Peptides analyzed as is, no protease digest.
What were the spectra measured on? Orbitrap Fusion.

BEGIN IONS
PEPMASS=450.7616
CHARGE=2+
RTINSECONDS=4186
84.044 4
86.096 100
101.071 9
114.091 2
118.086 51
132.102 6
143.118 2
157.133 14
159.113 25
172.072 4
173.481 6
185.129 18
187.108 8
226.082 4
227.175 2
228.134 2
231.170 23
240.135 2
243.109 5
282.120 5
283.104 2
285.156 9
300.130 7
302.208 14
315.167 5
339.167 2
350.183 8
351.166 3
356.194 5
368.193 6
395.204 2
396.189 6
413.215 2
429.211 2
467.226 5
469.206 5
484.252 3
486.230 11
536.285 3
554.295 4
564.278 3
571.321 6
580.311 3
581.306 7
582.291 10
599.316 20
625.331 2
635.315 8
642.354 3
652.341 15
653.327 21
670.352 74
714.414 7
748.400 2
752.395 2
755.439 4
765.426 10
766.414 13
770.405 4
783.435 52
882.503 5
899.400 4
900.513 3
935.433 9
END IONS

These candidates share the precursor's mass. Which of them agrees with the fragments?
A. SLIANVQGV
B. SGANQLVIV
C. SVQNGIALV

C. The matched b and y ions number 2 for A, 4 for B and 11 for C.

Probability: 0.99
Interpreted peaks: y(1)+ = 118.086, y(2)+ = 231.170, y(3)+ = 302.208, y(7)+ = 714.414, b(2)+ = 187.108, b(3)+ = 315.167, b(4)+ = 429.211, b(5)+ = 486.230, b(6)+ = 599.316, b(7)+ = 670.352, b(8)+ = 783.435, b(5)-NH3+ = 469.206, b(6)-H2O+ = 581.306, b(6)-NH3+ = 582.291, b(7)-H2O+ = 652.341, b(7)-NH3+ = 653.327, b(8)-H2O+ = 765.426, b(8)-NH3+ = 766.414, a(2)+ = 159.113, a(6)+ = 571.321, a(7)+ = 642.354, a(8)+ = 755.439, precursor+ = 900.513, int IA-CO = 157.133, int NG = 172.072, int IA = 185.129, int VQ = 228.134, int QN = 243.109, int NGI = 285.156, int QNG = 300.130, int NGIA = 356.194, int QNGI = 413.215, immonium Q-NH3 = 84.044, immonium L/I = 86.096, immonium Q = 101.071